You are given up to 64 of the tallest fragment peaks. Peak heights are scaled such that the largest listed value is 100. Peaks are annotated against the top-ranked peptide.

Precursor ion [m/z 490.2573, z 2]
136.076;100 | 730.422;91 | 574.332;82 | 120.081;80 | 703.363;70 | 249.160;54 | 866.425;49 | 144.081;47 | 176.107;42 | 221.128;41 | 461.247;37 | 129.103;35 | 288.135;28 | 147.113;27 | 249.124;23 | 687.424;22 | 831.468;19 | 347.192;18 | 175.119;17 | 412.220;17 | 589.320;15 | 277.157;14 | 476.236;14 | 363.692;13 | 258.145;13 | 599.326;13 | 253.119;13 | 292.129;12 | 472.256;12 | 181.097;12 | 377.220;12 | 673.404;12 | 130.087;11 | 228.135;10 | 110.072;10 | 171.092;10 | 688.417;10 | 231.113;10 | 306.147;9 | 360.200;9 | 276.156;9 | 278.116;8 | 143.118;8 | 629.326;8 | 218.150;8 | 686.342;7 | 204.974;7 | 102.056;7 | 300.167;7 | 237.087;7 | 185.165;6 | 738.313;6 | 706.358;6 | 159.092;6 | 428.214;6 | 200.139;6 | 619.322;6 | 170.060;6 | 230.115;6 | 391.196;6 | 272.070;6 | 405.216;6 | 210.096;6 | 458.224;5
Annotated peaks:
147.113  y1
276.156  y2
347.192  y3
589.320  y5
703.363  y6
277.157  b2
391.196  b3
129.103  y1-H2O
130.087  y1-NH3
258.145  y2-H2O
686.342  b6-H2O
249.160  a2
428.214  int(NELA)
102.056  immonium E
136.076  immonium Y
Proposed sequence: YLNELAEK - 0.85 or YLNLEAEK - 0.10
These differ by one swap of neighbours.
Mods: none
Monoisotopic mass: 978.5022 Da
Matched intensity: 30%
Bond coverage: 5 of 7
Protein match: Ciliogenesis and planar polarity effector 1 (CPLANE1, Q9H799)
Protein positions: 2911-2918
Measured neutral mass: 978.500 Da
Order not fixed by the main ion series: Y1-L2, E4-L5
Probably mixed in: FTGVITQGR [z=2] - y1 175.119, b2 249.124, b3 306.147, y3 360.200, b4 405.216, y4 461.247, y5 574.332, y6 673.404, y7 730.422, y8 831.468

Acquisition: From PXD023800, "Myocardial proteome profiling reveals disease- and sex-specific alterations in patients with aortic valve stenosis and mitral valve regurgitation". The sample was prepared from Homo sapiens. Conditions of this sample: run type: pooled QC; method: Q Exactive HF-X, label-free data-dependent acquisition, unfractionated. The digesting enzyme was trypsin. Fragmentation used: HCD.